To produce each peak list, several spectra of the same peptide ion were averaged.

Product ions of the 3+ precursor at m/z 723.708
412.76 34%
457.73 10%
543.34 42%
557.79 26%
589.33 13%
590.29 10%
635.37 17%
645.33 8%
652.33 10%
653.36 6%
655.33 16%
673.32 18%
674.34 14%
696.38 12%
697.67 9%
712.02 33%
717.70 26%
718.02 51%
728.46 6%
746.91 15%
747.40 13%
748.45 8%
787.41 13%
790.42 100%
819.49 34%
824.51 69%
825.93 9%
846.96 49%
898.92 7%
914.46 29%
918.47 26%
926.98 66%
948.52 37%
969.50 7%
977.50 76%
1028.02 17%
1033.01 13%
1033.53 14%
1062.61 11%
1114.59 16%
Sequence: NTTC[Carbamidomethyl]ISTSDKIEALFDLIK
P(correct): 99%
Mods: carbamidomethylation on C4
Chemical formula: C94H157N23O33S
Matched intensity: 56%
Residues whose order the peaks leave open: S8-I11, F15-D16, L17-K19
Peak identities:
635.37 y5
696.38 y12(2+)
717.70 p-18(3+)
718.02 p-17(3+)
746.91 y13(2+)
747.40 y13(2+) isotope
748.45 y6
790.42 y14(2+)
819.49 y7
846.96 y15(2+)
898.92 b16(2+)
918.47 y16-17(2+)
926.98 y16(2+)
948.52 y8
977.50 y17(2+)
1028.02 y18(2+)

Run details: The sample derives from Zea mays. Fragmentation was carried out by CID.